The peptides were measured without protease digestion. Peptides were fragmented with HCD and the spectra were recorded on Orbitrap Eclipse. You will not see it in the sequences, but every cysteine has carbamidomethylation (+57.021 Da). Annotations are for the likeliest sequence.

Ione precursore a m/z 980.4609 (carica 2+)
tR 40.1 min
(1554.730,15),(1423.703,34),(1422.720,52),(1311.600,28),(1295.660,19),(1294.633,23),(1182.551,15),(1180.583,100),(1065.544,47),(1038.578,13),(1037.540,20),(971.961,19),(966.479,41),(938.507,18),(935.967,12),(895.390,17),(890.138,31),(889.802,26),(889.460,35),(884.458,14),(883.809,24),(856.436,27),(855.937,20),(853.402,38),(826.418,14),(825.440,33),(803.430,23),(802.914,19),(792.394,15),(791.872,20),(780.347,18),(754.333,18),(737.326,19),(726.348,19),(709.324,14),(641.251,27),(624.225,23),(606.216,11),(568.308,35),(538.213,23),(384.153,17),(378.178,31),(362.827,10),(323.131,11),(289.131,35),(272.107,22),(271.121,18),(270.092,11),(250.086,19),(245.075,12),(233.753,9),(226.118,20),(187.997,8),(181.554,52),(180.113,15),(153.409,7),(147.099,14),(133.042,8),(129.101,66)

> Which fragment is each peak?
imm. C(cam) = 133.042; y2 = 250.086; y3 = 378.178; y4 = 538.213; b5-NH3 = 624.225; b5 = 641.251; b6 = 754.333; y6 = 780.347; b13++ = 791.872; y13++ = 802.914; b7 = 853.402; b14++ = 855.937; b14++ iso1 = 856.436; y7 = 895.390; b8 = 966.479; prec-NH3++ = 971.961; b9 = 1065.544; b10 = 1180.583; b11 = 1294.633; b12 = 1422.720

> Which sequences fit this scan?
[Gln->pyro-Glu]-QEDERIVLVDNKCKCA
Confidence in the match: firm